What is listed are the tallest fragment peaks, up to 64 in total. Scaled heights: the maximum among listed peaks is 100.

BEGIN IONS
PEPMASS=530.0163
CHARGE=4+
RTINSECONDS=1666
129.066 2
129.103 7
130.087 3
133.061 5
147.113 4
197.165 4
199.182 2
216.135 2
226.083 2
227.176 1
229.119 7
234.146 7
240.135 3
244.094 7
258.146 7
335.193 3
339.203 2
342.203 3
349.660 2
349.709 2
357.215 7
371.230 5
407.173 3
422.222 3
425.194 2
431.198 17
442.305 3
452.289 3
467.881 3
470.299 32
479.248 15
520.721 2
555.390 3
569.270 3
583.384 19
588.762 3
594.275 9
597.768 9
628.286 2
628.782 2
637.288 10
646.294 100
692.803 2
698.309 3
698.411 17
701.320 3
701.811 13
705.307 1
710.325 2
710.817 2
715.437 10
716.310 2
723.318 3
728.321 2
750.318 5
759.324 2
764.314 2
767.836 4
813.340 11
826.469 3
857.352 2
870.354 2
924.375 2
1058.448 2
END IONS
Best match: KEVLLDQPGREEEN[Deamidated]GSTSK (0.99)
Modifications: deamidation on N14 | Formula: C87H145N25O36 | Error: +3.6 ppm | Protein: Antizyme inhibitor 2 (AZIN2, Q96A70) | Residues: 295-313 | Protein's organism: Homo sapiens | Precursor neutral mass: 2116.036 Da
Peak labels: 147.113 = y1, 234.146 = y2, 335.193 = y3, 422.222 = y4, 479.248 = y5, 594.275 = y6, 723.318 = y7, 597.768 = y11^2, 646.294 = y12^2, 431.198 = y12^3, 710.325 = y13^2, 767.836 = y14^2, 258.146 = b2, 357.215 = b3, 470.299 = b4, 583.384 = b5, 698.411 = b6, 349.709 = b6^2, 826.469 = b7, 129.103 = y1-H2O, 130.087 = y1-NH3, 216.135 = y2-H2O, 705.307 = y7-H2O, 588.762 = y11-H2O^2, 637.288 = y12-H2O^2, 701.320 = y13-H2O^2, 701.811 = y13-NH3^2, 759.324 = y14-NH3^2, 240.135 = b2-H2O, 339.203 = b3-H2O, 452.289 = b4-H2O, 442.305 = a4, 555.390 = a5, 199.182 = internal-LL-CO, 227.176 = internal-LL, 229.119 = internal-EV, 244.094 = internal-DQ, 342.203 = internal-EVL, 569.270 = internal-PGREE, 698.309 = internal-PGREEE

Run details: The sample is from Homo sapiens. Proteolysis: trypsin. Dissociation method: HCD.